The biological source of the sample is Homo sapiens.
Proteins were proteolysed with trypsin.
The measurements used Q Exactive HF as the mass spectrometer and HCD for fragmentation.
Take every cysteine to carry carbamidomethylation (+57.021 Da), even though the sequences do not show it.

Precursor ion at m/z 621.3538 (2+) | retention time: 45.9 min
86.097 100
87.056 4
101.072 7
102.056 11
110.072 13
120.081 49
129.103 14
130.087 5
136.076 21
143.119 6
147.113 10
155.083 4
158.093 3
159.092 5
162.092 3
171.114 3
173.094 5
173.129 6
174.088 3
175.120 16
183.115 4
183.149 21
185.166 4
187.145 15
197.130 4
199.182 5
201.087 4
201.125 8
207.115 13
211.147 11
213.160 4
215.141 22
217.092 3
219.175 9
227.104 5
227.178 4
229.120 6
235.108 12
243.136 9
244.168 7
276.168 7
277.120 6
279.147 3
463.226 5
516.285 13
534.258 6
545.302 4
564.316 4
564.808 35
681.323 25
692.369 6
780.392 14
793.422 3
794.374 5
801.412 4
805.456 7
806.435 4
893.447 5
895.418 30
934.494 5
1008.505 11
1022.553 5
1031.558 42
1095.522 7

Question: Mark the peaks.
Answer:
* 175.12 = y1 +R
* 545.30 = y4 +EQL
* 692.37 = y5 +F
* 805.46 = y6 +L
* 934.49 = y7 +E
* 1031.56 = y8 +P
* 516.29 = y8^2
* 564.81 = y9^2 +P
* 211.15 = b2 +LP
* 158.09 = y1-NH3
* 183.15 = a2
* 215.14 = internal-EL-CO
* 227.10 = internal-PE
* 243.14 = internal-EL
* 277.12 = internal-FE
* 86.10 = imm. L/I
* 101.07 = imm. Q
* 102.06 = imm. E
* 120.08 = imm. F

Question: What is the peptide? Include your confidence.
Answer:
1. LPPELFEQLR, confident, 99%
Further peaks fit a co-eluting peptide: FSIDVFEETR [z=2] - b2 235.11, y2 276.17, y5 681.32, y6 780.39, y7 895.42, y8 1008.51